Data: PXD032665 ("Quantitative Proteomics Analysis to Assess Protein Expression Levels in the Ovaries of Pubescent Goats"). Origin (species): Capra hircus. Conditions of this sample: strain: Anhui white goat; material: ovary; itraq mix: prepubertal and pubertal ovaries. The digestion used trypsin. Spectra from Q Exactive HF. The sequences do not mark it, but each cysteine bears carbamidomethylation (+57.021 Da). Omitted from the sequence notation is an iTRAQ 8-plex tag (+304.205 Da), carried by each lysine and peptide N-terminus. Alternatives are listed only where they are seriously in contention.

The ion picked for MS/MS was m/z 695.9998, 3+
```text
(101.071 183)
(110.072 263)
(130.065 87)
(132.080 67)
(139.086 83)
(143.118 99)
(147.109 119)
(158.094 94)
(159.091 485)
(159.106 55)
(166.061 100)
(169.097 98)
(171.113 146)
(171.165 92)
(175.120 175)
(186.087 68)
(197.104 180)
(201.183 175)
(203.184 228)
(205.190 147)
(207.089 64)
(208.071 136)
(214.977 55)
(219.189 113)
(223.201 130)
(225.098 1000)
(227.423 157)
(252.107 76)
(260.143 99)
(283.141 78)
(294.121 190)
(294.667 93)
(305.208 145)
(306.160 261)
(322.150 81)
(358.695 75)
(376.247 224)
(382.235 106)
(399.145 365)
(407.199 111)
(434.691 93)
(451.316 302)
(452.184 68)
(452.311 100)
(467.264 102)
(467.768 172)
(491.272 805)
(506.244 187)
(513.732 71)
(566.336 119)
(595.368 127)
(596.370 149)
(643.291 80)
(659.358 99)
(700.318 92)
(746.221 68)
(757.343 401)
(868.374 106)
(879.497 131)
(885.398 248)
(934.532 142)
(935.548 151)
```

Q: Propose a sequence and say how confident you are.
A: ADPAGGQGGWQGGHAEMR
Probability: 99%

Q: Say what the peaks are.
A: Imm-Q 101.07, Imm-H 110.07, y1-NH3 158.09, Imm-W 159.09, y1 175.12, int. AGG 186.09, int. GGH 252.11, int. PAGG 283.14, y2 306.16, y5(2+) 322.15, b1 376.25, y8-NH3(2+) 434.69, b2 491.27, y4 506.24, y5 643.29, b4 659.36, y6 700.32, y7 757.34, y8-NH3 868.37, y8 885.40

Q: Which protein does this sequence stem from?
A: Solute carrier family 38 member 10 (SLC38A10, A0A452EMV0), residues 944 to 961 (other genes whose proteins hold it: 2).

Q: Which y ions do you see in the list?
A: y1, y2, y4, y5, y6, y7 and y8.

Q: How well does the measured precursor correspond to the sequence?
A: Calculated m/z: 695.9991; error: +1.1 ppm.

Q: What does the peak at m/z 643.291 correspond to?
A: m/z 643.291: y5, the last 5 residues (HAEMR), charge 1+.